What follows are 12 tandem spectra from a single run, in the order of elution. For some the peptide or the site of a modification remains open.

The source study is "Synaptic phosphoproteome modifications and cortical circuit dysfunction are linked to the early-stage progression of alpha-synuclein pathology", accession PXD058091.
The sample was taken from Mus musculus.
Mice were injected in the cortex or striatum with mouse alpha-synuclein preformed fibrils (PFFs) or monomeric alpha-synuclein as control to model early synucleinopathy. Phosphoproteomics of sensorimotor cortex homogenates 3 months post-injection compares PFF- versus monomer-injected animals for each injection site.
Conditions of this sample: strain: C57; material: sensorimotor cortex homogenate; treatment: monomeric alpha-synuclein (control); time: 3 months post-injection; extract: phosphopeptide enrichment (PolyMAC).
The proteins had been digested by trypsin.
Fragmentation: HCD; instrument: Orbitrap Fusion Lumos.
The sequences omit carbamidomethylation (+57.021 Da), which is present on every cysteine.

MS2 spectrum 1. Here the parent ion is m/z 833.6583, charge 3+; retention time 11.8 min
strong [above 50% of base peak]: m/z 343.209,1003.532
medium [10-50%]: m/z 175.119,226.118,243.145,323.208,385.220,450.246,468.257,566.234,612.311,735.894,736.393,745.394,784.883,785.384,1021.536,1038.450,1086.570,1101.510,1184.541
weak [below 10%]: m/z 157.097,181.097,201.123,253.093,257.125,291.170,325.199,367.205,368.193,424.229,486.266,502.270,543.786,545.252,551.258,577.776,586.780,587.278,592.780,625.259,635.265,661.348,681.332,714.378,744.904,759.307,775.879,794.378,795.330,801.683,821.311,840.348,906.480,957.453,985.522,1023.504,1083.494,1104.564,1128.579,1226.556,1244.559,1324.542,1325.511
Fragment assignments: {"291.170": "y3 +SGK", "625.259": "y6 +SCS", "840.348": "y8 +SQ", "1038.450": "y10 +PT", "821.311": "b15-NH3++"}
Best match: S(+79.97)PTSDHVNGHCTSPTSQSCSSGK with an M+1 precursor (0.30); or SPTSDHVNGHCTS(+79.97)PTSQSCSSGK with an M+1 precursor (0.05); or SPT(+79.97)SDHVN(+0.98)GHCTSPTSQSCSSGK (0.05)
Measured neutral mass: 2497.953 Da (M+1 peak)

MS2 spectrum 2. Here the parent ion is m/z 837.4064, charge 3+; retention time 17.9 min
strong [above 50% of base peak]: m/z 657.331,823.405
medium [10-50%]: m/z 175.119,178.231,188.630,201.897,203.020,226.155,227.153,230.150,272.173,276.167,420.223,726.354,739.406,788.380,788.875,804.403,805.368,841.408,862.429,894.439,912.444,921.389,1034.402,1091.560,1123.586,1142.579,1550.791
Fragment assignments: {"175.119": "y1 +R", "657.331": "y5", "921.389": "y7 +PS(+79.97)", "230.150": "b2 +KT", "862.429": "b9", "726.354": "y6-H3PO4", "823.405": "y7-H3PO4", "894.439": "y8-H3PO4", "1123.586": "y10-H3PO4", "804.403": "prec-H3PO4+++"}
Best match: KTGTSGTTQPETVTKAPS(+79.97)PEQQR with an M+1 precursor (0.90)
Explained intensity: 50%
Bonds covered: 5 of 22
Measured neutral mass: 2509.197 Da (M+1 peak)

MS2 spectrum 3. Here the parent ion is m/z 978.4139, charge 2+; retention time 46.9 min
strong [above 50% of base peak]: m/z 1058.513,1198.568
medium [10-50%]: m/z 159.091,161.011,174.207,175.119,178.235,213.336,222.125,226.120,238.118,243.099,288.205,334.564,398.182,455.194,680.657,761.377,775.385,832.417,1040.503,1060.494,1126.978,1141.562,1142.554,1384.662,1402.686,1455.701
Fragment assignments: {"175.119": "y1 +R", "288.205": "y2 +L", "761.377": "y6", "832.417": "y7 +A", "1058.513": "y9 +PE", "1040.503": "y9-H2O", "1141.562": "y10-H3PO4", "1198.568": "y11-H3PO4", "1384.662": "y12-H3PO4", "1455.701": "y13-H3PO4", "455.194": "b6-H2O", "159.091": "immonium W"}
Best match: SEGGAAWGT(+79.97)PEASQEELR with an M+1 precursor (0.95)
Explained intensity: 66%
Bonds covered: 5 of 17
Measured neutral mass: 1954.813 Da (M+1 peak)

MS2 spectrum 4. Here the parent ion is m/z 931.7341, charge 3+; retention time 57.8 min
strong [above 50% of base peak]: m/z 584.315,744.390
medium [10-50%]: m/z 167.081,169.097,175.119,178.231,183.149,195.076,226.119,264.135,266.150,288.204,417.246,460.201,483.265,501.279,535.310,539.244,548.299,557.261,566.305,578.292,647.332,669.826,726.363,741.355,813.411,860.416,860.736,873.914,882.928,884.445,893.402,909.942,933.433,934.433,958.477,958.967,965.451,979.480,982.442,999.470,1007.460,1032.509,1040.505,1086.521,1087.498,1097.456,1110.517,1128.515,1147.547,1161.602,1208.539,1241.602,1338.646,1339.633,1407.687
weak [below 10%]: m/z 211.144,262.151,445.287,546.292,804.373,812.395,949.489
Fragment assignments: {"175.119": "y1 +R", "288.204": "y2 +L", "417.246": "y3 +E", "546.292": "y4 +E", "647.332": "y5 +T", "744.390": "y6 +P", "982.442": "y8 +AS(+79.97)", "1097.456": "y9 +D", "501.279": "b4", "539.244": "b9++", "813.411": "y7-H3PO4", "884.445": "y8-H3PO4", "999.470": "y9-H3PO4", "1128.515": "y10-H3PO4", "1241.602": "y11-H3PO4", "1338.646": "y12-H3PO4", "669.826": "y12-H3PO4++", "1007.460": "y18-H3PO4++", "483.265": "b4-H2O", "584.315": "b5-H3PO4", "183.149": "internal PI-CO", "211.144": "internal PI"}
Best match: ERSKT(+79.97)PPSNLS(+79.97)PIEDAS(+79.97)PTEELR (0.85); or ERSKTPPS(+79.97)NLS(+79.97)PIEDAS(+79.97)PTEELR (0.05)
Too few site-determining ions to place the modification firmly.
Explained intensity: 50%
Bonds covered: 10 of 22
Measured neutral mass: 2792.180 Da

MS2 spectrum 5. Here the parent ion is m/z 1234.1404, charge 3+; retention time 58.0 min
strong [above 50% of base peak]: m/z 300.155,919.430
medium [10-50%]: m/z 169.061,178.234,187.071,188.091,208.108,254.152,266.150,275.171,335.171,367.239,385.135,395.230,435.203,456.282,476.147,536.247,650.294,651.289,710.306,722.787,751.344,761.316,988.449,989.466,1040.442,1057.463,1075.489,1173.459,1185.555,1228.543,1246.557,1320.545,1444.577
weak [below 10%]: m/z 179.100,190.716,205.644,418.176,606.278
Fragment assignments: {"275.171": "y3 +GAK", "435.203": "y4 +C", "536.247": "y5 +T", "650.294": "y6 +N", "751.344": "y7 +T", "919.430": "y9 +PA", "1173.459": "y11 +SS(+79.97)", "1320.545": "y12 +F", "187.071": "b2 +EG", "300.155": "b3 +I", "1246.557": "b11", "418.176": "y4-NH3", "988.449": "y10-H3PO4", "1075.489": "y11-H3PO4", "169.061": "b2-H2O", "395.230": "b4-H2O", "1228.543": "b11-H2O", "476.147": "internal ADCE"}
Best match: EGILADCEKETCS(+79.97)PVS(+79.97)EGEEFSS(+79.97)PATNTCGAK (0.75); or EGILADCEKET(+79.97)CS(+79.97)PVSEGEEFSS(+79.97)PATNTCGAK (0.05)
Too few site-determining ions to place the modification firmly.
Measured neutral mass: 3699.399 Da

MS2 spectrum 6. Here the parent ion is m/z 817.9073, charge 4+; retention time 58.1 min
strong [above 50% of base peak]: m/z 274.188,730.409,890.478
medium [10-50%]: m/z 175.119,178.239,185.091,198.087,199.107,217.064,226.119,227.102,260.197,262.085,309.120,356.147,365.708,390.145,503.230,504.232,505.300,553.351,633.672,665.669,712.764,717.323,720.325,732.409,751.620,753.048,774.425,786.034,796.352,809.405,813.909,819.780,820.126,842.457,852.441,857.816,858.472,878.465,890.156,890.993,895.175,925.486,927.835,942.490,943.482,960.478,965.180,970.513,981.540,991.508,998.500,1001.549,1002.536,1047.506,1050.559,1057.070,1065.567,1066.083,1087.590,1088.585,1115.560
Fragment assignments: {"260.197": "y2 +LK", "505.300": "y5 +SGT", "730.409": "y7 +PQ", "365.708": "y7++", "858.472": "y8 +Q", "1087.590": "y10 +TQ", "890.478": "y16++", "262.085": "b2 +M(+15.99)N", "390.145": "b3 +Q", "503.230": "b4 +L", "981.540": "y18-H3PO4++", "198.087": "b2-CH4SO", "942.490": "b8-H3PO4", "991.508": "b17-H3PO4++", "504.232": "b4 isotope", "1088.585": "y10 isotope"}
Best match: M(+15.99)NQLLSRT(+79.97)PALS(+79.97)PQRPLTTQQPQSGTLK with an M+1 precursor (0.55); or M(+15.99)NQLLS(+79.97)RTPALS(+79.97)PQRPLTTQQPQSGTLK with an M+1 precursor (0.30)
Too few site-determining ions to place the modification firmly.
Measured neutral mass: 3267.600 Da (M+1 peak)

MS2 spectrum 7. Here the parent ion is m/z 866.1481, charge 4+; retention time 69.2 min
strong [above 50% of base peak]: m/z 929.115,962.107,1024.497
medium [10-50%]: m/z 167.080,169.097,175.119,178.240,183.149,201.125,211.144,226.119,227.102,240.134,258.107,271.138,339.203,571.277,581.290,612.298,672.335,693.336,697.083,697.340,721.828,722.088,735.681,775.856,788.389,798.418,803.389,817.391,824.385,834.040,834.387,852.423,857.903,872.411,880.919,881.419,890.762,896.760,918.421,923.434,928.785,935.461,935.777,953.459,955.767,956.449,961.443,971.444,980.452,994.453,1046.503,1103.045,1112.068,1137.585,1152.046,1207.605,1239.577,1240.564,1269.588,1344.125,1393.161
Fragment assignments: {"175.119": "y1 +R", "571.277": "y4 +QHM", "798.418": "y6 +VQ", "1024.497": "y8 +PE", "1137.585": "y9 +L", "271.138": "b4", "923.434": "b18++", "672.335": "y11-H3PO4++"}
Best match: AAAGPLPPIS(+79.97)ADTRDQFGSSHS(+79.97)LPEVQQHMR with an M+1 precursor (0.20); or AAAGPLPPISADTRDQFGSS(+79.97)HS(+79.97)LPEVQQHMR with an M+1 precursor (0.20); or AAAGPLPPISADTRDQFGS(+79.97)SHS(+79.97)LPEVQQHMR with an M+1 precursor (0.20); or AAAGPLPPISADT(+79.97)RDQFGSSHS(+79.97)LPEVQQHMR with an M+1 precursor (0.10)
Too few site-determining ions to place the modification firmly.
Measured neutral mass: 3460.563 Da (M+1 peak)

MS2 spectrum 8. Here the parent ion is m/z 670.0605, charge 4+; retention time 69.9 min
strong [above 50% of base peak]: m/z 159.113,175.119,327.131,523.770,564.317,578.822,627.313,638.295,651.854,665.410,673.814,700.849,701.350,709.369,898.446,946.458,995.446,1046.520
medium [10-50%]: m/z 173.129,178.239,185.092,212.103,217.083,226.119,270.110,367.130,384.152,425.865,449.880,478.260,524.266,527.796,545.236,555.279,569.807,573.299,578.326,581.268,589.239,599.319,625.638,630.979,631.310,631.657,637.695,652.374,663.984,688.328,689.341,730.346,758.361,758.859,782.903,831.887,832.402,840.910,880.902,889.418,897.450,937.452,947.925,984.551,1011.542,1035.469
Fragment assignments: {"175.119": "y1 +R", "627.313": "y11++", "700.849": "y12++ +F", "758.361": "y13++ +D", "831.887": "y14++ +F", "889.418": "y15++ +D", "573.299": "b6", "688.328": "b7 +D", "1035.469": "y9-H2O", "478.260": "y9-H3PO4++", "527.796": "y10-H3PO4++", "578.326": "y11-H3PO4++", "651.854": "y12-H3PO4++", "709.369": "y13-H3PO4++", "782.903": "y14-H3PO4++", "880.902": "y15-NH3++", "897.450": "y16-H3PO4++", "555.279": "b6-H2O", "327.131": "internal DPN", "701.350": "y12++ isotope", "758.859": "y13++ isotope"}
Best match: VGDTSLDPNDFDFTVTGRGS(+79.97)PSRR with an M+1 precursor (0.55); or VGDTSLDPNDFDFTVT(+79.97)GRGSPSRR with an M+1 precursor (0.20); or VGDTSLDPNDFDFTVTGRGSPS(+79.97)RR with an M+1 precursor (0.10)
Too few site-determining ions to place the modification firmly.
Measured neutral mass: 2676.213 Da (M+1 peak)

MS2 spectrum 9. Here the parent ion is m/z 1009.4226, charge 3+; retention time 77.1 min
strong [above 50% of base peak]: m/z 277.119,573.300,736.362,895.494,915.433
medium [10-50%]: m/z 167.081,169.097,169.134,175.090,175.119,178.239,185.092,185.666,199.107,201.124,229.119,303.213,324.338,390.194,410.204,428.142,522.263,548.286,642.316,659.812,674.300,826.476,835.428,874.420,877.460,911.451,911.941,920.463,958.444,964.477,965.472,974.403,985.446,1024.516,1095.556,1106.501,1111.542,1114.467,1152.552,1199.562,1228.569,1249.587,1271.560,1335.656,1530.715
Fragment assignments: {"175.119": "y1 +R", "573.300": "y5", "736.362": "y6 +Y", "835.428": "y7 +V", "964.477": "y8 +E", "1111.542": "y9 +F", "965.472": "y8 isotope"}
Best match: T(+79.97)ACPTITNDPDCQSLCFEVYPETAR with an M+1 precursor (0.35); or TACPTITNDPDCQS(+79.97)LCFEVYPETAR with an M+1 precursor (0.25); or TACPT(+79.97)ITNDPDCQSLCFEVYPETAR with an M+1 precursor (0.20); or TACPTIT(+79.97)NDPDCQSLCFEVYPETAR with an M+1 precursor (0.10)
Too few site-determining ions to place the modification firmly.
Measured neutral mass: 3025.246 Da (M+1 peak)

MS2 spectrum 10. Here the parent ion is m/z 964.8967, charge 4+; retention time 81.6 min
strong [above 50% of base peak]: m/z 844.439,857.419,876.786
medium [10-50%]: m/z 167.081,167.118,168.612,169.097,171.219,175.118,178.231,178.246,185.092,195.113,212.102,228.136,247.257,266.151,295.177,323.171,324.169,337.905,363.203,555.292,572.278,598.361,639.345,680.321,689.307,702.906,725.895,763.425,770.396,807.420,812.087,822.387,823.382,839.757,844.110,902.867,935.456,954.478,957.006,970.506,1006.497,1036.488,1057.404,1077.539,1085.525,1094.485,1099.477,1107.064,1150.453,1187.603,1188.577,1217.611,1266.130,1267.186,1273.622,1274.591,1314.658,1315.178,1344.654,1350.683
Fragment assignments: {"175.118": "y1 +R", "639.345": "y5", "770.396": "y6 +M", "857.419": "y7 +S", "970.506": "y8 +I", "1085.525": "y9 +D", "1273.622": "y11 +ST", "1344.654": "y12 +A", "823.382": "y15++ +PGF", "1057.404": "b22-H3PO4++"}
Best match: S(+79.97)S(+79.97)SRGSSEAS(+79.97)PSRDASPGGPGGPGFASTDISMYTLSR (0.15); or S(+79.97)SS(+79.97)RGSSEAS(+79.97)PSRDASPGGPGGPGFASTDISMYTLSR (0.15); or SS(+79.97)S(+79.97)RGSSEAS(+79.97)PSRDASPGGPGGPGFASTDISMYTLSR (0.10); or S(+79.97)S(+79.97)SRGSSEASPSRDAS(+79.97)PGGPGGPGFASTDISMYTLSR (0.10)
Too few site-determining ions to place the modification firmly.
Measured neutral mass: 3855.558 Da

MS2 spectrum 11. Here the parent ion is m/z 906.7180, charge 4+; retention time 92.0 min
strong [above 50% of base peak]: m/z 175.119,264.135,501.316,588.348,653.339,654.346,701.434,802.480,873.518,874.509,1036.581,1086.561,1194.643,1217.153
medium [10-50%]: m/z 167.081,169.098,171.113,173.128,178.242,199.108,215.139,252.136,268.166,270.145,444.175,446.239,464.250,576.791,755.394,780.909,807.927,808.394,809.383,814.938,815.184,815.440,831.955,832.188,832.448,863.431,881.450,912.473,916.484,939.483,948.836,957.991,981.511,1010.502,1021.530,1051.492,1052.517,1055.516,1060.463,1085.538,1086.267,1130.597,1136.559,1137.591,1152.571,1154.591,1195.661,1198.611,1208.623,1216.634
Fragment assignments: {"175.119": "y1 +R", "501.316": "y4 +PTK", "588.348": "y5 +S", "701.434": "y6 +L", "802.480": "y7 +T", "268.166": "y7+++", "873.518": "y8 +A", "1036.581": "y9 +Y", "1194.643": "y11 +GT", "654.346": "y18+++", "1216.634": "y23++", "270.145": "b3-H3PO4", "464.250": "b5-H3PO4", "1060.463": "b10-H2O", "1055.516": "b20-H2O++", "173.128": "a2"}
Best match: VTS(+79.97)PPTVQSTISSSPIHQLSSTIGTYATLSPTKR with an M+1 precursor (0.60); or VT(+79.97)SPPTVQSTISSSPIHQLSSTIGTYATLSPTKR with an M+1 precursor (0.10)
Too few site-determining ions to place the modification firmly.
Measured neutral mass: 3622.843 Da (M+1 peak)

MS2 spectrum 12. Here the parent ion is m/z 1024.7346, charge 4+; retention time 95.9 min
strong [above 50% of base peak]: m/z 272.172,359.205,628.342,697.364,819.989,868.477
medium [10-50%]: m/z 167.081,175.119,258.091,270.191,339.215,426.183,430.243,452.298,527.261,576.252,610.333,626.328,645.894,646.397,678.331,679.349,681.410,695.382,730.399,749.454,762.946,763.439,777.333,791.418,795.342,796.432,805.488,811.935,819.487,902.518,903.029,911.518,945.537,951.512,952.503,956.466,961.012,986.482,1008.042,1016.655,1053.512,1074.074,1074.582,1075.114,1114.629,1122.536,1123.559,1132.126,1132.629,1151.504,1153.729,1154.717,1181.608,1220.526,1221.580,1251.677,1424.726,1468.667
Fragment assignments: {"175.119": "y1 +R", "272.172": "y2 +P", "359.205": "y3 +S", "430.243": "y4 +A", "628.342": "y6 +PT", "795.342": "y7 +S(+79.97)", "1151.504": "y10 +PCV", "576.252": "y10++", "270.191": "b2 +RL", "678.331": "b5 +S(+79.97)LQ", "791.418": "b6 +L", "1114.629": "b9 +PIL", "1251.677": "b10 +H", "730.399": "b12++ +HA", "811.935": "b13++ +Y", "868.477": "b14++ +L", "1074.074": "b19++", "610.333": "y6-H2O", "697.364": "y7-H3PO4", "777.333": "y7-H2O", "796.432": "y8-H3PO4", "956.466": "y9-H3PO4", "1053.512": "y10-H3PO4", "527.261": "y10-H3PO4++", "1220.526": "y11-H3PO4", "339.215": "b3-H3PO4", "452.298": "b4-H3PO4", "1016.655": "b9-H3PO4", "1153.729": "b10-H3PO4", "645.894": "b11-H3PO4++", "681.410": "b12-H3PO4++", "762.946": "b13-H3PO4++", "819.487": "b14-H3PO4++", "911.518": "b16-H3PO4++", "951.512": "b16-H2O++", "1008.042": "b17-H2O++", "1132.126": "b21-H3PO4++", "258.091": "internal PC", "646.397": "b11-H3PO4++ isotope", "819.989": "b14-H3PO4++ isotope", "1074.582": "b19++ isotope", "1132.629": "b21-H3PO4++ isotope"}
Best match: RLS(+79.97)LQLPILHHAYLPSIGGVDASCVS(+79.97)PCVS(+79.97)PTASPR (0.90)
Explained intensity: 77%
Bonds covered: 16 of 35
Measured neutral mass: 4094.909 Da